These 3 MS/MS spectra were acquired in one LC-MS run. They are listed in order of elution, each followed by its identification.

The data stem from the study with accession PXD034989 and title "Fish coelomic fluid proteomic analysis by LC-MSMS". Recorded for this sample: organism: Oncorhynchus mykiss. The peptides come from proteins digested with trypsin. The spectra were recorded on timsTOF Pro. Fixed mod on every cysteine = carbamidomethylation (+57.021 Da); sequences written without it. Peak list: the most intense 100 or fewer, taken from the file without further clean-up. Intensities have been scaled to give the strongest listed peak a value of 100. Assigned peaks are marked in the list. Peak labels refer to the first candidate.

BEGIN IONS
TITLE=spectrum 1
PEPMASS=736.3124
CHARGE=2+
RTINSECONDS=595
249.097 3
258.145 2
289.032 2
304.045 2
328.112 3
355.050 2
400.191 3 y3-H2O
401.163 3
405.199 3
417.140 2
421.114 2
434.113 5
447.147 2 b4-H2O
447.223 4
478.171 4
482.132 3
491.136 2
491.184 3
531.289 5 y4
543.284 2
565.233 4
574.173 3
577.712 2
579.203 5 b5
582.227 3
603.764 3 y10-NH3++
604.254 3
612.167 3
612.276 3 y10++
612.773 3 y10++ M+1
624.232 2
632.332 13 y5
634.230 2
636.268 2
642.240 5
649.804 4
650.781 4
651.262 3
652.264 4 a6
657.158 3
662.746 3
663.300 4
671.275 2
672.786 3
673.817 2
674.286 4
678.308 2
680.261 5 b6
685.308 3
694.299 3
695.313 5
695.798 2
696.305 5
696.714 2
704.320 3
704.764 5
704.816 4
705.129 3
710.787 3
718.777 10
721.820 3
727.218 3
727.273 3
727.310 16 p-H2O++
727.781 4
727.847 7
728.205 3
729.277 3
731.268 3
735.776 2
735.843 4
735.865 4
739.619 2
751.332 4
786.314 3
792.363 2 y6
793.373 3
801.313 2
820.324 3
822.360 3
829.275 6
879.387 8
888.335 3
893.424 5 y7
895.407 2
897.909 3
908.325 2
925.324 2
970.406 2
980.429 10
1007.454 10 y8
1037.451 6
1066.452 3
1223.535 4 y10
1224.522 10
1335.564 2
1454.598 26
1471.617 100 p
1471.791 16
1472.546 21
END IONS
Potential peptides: {"M[Oxidation]TSENTCTINER": "90%"}
Chemical formula: C55H94N18O25S2
Mass error: +1.6 ppm
Bond coverage: 6 of 11
Measured neutral mass: 1470.610 Da

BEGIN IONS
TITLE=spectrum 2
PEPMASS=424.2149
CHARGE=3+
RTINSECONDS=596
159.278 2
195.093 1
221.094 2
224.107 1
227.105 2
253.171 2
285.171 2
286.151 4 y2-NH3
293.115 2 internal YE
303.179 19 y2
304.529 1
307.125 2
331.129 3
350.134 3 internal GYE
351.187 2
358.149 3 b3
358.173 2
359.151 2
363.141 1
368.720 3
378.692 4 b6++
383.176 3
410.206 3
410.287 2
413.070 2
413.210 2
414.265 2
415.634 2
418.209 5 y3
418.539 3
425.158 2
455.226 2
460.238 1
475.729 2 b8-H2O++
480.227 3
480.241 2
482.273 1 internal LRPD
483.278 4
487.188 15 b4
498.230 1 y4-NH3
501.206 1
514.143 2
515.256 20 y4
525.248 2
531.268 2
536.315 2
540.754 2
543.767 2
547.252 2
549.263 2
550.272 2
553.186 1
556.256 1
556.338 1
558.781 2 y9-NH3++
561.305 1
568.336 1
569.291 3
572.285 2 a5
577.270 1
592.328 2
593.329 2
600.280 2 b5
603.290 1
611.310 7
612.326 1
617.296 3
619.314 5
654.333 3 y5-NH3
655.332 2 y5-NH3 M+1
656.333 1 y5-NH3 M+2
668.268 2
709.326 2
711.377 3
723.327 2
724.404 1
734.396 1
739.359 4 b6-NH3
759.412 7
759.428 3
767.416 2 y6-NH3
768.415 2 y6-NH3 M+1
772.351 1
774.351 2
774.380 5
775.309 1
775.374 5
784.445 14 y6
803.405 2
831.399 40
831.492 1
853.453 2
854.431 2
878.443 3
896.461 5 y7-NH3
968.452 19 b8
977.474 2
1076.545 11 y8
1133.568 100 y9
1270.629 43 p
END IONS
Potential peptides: {"HGYELRPDQR": "99%"}
Chemical formula: C54H83N19O17
Mass error: +1.1 ppm
Bond coverage: 8 of 9
Measured neutral mass: 1269.623 Da

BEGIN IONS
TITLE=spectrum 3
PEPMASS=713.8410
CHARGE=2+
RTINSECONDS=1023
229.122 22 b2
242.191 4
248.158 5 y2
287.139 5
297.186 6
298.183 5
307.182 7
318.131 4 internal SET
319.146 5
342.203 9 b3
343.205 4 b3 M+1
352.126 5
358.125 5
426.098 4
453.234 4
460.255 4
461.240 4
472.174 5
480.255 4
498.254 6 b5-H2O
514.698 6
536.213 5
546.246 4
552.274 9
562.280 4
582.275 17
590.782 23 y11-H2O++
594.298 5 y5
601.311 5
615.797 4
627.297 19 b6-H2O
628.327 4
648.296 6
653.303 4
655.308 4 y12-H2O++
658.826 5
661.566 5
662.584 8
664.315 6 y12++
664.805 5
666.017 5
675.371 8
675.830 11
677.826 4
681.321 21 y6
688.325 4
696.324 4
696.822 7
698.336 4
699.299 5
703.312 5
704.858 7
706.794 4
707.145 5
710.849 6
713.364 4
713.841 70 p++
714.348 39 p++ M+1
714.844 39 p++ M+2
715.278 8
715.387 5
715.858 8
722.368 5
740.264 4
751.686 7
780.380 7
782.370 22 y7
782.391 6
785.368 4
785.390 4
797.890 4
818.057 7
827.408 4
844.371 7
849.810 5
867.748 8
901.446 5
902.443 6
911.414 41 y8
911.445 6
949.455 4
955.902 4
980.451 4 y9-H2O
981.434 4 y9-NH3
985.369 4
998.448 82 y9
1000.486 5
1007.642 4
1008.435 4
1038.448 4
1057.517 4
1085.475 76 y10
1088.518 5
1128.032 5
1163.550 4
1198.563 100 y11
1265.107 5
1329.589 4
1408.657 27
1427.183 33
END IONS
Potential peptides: {"VELSSETSCSVTK": "99%"}
Chemical formula: C57H99N15O25S
Mass error: +1.2 ppm
Bond coverage: 9 of 12
Measured neutral mass: 1425.667 Da